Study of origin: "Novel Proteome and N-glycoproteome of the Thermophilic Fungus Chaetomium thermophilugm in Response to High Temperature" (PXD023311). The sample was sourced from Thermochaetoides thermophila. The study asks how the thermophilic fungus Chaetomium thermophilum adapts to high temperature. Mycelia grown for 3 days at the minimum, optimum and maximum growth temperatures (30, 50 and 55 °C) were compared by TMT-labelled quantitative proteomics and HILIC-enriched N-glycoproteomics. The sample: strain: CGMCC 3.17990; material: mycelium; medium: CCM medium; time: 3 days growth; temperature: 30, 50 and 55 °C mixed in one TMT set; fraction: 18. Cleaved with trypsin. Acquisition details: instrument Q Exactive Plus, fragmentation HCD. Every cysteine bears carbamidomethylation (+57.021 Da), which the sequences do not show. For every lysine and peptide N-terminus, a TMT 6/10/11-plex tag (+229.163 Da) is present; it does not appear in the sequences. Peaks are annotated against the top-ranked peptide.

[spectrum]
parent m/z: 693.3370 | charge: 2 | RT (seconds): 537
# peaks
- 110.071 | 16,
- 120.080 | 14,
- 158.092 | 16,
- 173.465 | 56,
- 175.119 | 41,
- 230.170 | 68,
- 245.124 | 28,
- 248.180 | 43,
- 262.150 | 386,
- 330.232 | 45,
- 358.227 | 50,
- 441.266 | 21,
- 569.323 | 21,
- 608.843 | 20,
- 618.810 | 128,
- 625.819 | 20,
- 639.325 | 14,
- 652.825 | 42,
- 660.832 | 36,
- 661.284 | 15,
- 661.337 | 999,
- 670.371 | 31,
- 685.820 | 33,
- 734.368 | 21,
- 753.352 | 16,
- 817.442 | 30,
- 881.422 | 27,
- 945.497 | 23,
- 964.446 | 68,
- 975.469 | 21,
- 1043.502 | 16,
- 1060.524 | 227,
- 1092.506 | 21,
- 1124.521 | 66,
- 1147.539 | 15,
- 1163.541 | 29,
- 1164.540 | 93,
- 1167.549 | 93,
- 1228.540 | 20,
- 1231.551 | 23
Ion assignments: y1 (175.119), y2 (262.150), y6 (753.352), b1 (358.227), b4 (734.368), b7 (1124.521), y1-17 (158.092), y2-17 (245.124), y8-64 (964.446), b2-64 (441.266), b3-64 (569.323), b4-64 (670.371), b5-64 (817.442), b6-64 (945.497), b7-64 (1060.524), a1 (330.232), parent-64^2+ (661.337), immonium F (120.080), tag ion (230.170)
Call: QM[Oxidation]QTFQDSR
Certainty: near certain, 99%
Mods: oxidation on M2
Chemical formula: C54[13C]4H93N16[15N]O20S
Theoretical neutral mass: 1384.6608 Da
Mass error: -1.0 ppm
Intensity explained: 74%
Cleavages seen: 5 of 8
From protein: EDC4-like protein pdc1 beta-propeller domain-containing protein (CTHT_0007720, G0RYS4)
Species: Chaetomium thermophilum
Order not shown by the fragments: M2-Q3, F5-D7